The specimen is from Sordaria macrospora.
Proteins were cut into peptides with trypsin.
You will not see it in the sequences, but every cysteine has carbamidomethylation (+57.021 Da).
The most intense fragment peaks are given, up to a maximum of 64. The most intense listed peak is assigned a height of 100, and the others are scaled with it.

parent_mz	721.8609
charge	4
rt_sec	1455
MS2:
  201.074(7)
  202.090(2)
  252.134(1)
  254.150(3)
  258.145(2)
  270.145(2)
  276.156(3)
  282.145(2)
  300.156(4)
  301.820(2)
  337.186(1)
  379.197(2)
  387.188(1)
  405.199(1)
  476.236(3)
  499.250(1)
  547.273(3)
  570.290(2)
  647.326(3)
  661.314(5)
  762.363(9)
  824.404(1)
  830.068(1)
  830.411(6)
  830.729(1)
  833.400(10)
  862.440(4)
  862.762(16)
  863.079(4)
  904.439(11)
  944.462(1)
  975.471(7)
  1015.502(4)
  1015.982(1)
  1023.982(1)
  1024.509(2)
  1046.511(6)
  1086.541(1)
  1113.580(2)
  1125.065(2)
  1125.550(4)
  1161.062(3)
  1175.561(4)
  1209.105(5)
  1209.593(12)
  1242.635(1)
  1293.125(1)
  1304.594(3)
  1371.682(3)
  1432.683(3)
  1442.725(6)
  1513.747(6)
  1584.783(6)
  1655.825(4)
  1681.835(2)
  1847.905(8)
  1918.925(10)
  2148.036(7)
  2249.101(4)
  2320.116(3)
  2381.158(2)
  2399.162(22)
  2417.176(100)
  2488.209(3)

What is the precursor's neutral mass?
It is 2883.414 Da, since (m/z − 1.00728) × 4 gives that value.

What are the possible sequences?
EAVPAPATTQAGETKKEEAAAATNAAEEK, 99%

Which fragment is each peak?
2417.18 y(24)
2399.16 y(24)-H2O
904.44 y(9)
1918.93 y(19)
833.40 y(8)
762.36 y(7)
1847.91 y(18)
975.47 y(10)
2148.04 y(21)
1046.51 y(11)
661.31 y(6)
1209.11 y(24)(2+)
300.16 b(3)
862.44 y(26)(3+)
1175.56 y(12)
1015.50 y(20)-NH3(2+)
2249.10 y(22)
2488.21 y(25)
1161.06 b(24)-NH3(2+)
2320.12 y(23)
1432.68 y(14)
547.27 y(5)
276.16 y(2)
476.24 y(4)
1304.59 y(13)
570.29 int PATTQA
282.15 b(3)-H2O
379.20 b(4)-H2O
1125.07 y(22)(2+)
270.15 int PAT
258.15 y(2)-H2O
337.19 int PAPA
830.07 y(25)(3+)
499.25 int PATTQ
252.13 int PAT-H2O
387.19 y(3)-H2O
1023.98 y(20)(2+)
405.20 y(3)
1293.13 y(26)(2+)

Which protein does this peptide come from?
PWWP domain-containing protein (SMACR_04341, A0A8S9A1I4), residues 24 to 52.

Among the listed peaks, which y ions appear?
y2, y3, y4, y5, y6, y7, y8, y9, y10, y11, y12, y13, y14, y18, y19, y20, y21, y22, y23, y24, y25 and y26.